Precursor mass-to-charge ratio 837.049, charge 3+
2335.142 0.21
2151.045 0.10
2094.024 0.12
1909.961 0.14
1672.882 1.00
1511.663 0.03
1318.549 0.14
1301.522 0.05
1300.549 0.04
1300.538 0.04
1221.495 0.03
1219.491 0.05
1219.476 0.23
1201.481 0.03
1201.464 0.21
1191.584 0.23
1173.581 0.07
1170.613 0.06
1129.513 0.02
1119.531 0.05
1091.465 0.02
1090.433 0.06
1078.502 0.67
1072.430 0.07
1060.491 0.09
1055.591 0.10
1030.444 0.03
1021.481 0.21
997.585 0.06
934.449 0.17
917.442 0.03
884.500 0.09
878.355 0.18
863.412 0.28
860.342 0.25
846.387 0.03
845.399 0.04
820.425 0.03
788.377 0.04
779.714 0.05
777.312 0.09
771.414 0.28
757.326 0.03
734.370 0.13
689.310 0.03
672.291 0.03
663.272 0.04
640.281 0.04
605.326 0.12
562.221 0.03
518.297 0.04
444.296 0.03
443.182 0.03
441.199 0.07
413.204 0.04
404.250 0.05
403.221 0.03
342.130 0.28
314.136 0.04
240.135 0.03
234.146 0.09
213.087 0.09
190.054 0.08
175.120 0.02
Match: [Acetyl]-M[Oxidation]DKETNTPDEVLGSAEESNVASK
How sure: very high
Alternatives: n/a
Modifications: acetylation on the N-terminus and oxidation on M1
Chemical formula: C101H165N27O45S
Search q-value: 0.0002
From protein: Major facilitator superfamily (MFS) profile domain-containing protein (SMACR_09685, A0A8S8ZFZ6)
Position in protein: 1-23
Observed mass: 2508.125 Da
Order not shown by the fragments: D2-E4, P8-D9, V20-A21, S22-K23
What each peak is:
| m/z | ion |
|---|---|
| 234.15 | y2 |
| 404.25 | y4 |
| 518.30 | y5 |
| 605.33 | y6 |
| 734.37 | y7 |
| 863.41 | y8 |
| 934.45 | y9 |
| 1021.48 | y10 |
| 1078.50 | y11 |
| 1191.58 | y12 |
| 190.05 | b1 |
| 562.22 | b4 |
| 663.27 | b5 |
| 777.31 | b6 |
| 878.36 | b7 |
| 1090.43 | b9 |
| 1219.48 | b10 |
| 1318.55 | b11 |
| 845.40 | y8-H2O |
| 846.39 | y8-NH3 |
| 1060.49 | y11-H2O |
| 1173.58 | y12-H2O |
| 860.34 | b7-H2O |
| 1072.43 | b9-H2O |
| 1201.46 | b10-H2O |
| 1300.54 | b11-H2O |
| 1301.52 | b11-NH3 |
| 213.09 | internal-PD |
| 314.14 | internal-TPD |
| 342.13 | internal-PDE |
| 441.20 | internal-PDEV |

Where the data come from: Source organism: Sordaria macrospora. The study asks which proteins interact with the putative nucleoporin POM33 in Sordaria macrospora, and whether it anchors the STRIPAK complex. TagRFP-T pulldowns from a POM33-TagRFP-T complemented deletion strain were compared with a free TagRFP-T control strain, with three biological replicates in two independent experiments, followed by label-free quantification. Mycelium grown 3 d in liquid BMM; anti-TagRFP-T immunoprecipitation on Protein G Dynabeads; SDS-PAGE, lanes cut into 4 pieces, tryptic in-gel digestion, C18 StageTips; nanoLC C18 94 min gradient, Q Exactive HF, top10 HCD DDA; MaxQuant LFQ. The sample: material: mycelium; medium: biomalt maize medium (BMM), liquid; time: 3 days growth; extract: anti-TagRFP-T pulldown, in-gel tryptic digest. Protein cleavage by trypsin. The data come from Q Exactive HF. The peak lists were processed by MaxQuant, which moves fragments of known charge to their 1+ m/z.